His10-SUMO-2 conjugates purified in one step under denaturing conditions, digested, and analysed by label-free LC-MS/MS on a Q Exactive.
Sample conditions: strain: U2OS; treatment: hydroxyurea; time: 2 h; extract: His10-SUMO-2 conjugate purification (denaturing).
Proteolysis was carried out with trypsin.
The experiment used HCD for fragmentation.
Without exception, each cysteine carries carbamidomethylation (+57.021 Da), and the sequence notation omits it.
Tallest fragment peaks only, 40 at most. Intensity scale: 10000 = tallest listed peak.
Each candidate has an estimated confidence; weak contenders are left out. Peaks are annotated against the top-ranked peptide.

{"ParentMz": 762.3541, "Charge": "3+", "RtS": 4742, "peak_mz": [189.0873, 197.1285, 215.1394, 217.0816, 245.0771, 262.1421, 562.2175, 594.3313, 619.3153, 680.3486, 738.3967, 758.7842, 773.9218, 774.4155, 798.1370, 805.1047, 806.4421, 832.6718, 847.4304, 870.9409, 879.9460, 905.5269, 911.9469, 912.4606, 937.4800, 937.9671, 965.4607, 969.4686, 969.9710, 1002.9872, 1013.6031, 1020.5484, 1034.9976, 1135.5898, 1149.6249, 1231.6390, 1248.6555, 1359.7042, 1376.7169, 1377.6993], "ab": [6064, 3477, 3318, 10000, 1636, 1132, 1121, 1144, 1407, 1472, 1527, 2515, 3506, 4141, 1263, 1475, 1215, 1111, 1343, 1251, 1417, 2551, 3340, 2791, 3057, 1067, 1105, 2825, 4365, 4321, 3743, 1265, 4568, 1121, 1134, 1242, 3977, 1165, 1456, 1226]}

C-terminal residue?
Lysine [K].

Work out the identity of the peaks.
262.1421 -> y2, 806.4421 -> y6, 905.5269 -> y7, 1020.5484 -> y8, 1135.5898 -> y9, 1248.6555 -> y10, 1376.7169 -> y11, 738.3967 -> y12 2+, 773.9218 -> y13 2+, 847.4304 -> y14 2+, 911.9469 -> y15 2+, 969.4686 -> y16 2+, 1034.9976 -> y17 2+, 217.0816 -> b2, 1231.6390 -> y10-NH3, 1359.7042 -> y11-NH3, 680.3486 -> y11-NH3 2+, 1002.9872 -> y17-CH4SO 2+, 189.0873 -> a2, 245.0771 -> int(DE), 969.9710 -> y16 2+ isotope

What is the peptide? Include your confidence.
SEMDEM[+15.9949]AVQLDDVFRQLDK, confident

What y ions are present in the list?
y2, y6, y7, y8, y9, y10, y11, y12, y13, y14, y15, y16 and y17.